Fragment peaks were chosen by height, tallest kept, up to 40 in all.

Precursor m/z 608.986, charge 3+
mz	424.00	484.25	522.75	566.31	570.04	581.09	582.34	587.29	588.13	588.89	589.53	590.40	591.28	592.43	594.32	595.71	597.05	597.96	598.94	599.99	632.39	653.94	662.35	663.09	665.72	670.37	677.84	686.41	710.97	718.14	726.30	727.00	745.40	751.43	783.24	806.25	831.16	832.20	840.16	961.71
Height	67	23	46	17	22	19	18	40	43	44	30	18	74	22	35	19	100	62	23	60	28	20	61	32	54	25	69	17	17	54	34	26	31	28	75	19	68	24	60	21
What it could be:
1. EMIQFSKDTLEKIDK, 99%
Molecular formula: C80H133N19O27S; Calculated mass: 1823.9339 Da; Cleavages seen: 8 of 14; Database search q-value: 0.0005; From protein: Histone-lysine N-methyltransferase Smyd1 (Smyd1, P97443); Organism: Mus musculus; Measured neutral mass: 1823.936 Da; Stretches of unproven order: I3-F5, S6-K7, E11-D14
Marked peaks: y7^2 at 424.00, y14^3 at 566.31, y10^2 at 588.89, y5 at 632.39, y12^2 or b12^2 at 726.30, y6 at 745.40, y13^2 at 783.24, b14^2 at 840.16, y8 at 961.71

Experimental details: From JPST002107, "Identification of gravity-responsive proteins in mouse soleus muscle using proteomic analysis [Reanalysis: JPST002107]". Species: Mus musculus. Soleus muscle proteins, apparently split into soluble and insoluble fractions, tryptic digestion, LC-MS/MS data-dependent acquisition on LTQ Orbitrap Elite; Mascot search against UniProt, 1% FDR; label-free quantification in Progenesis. Sample conditions: strain: C57BL/6J; material: soleus muscle; treatment: hypergravity. The protease used was trypsin. Instrument for these spectra: LTQ Orbitrap Elite. Fragment masses are of low resolution, good to about 0.5 m/z.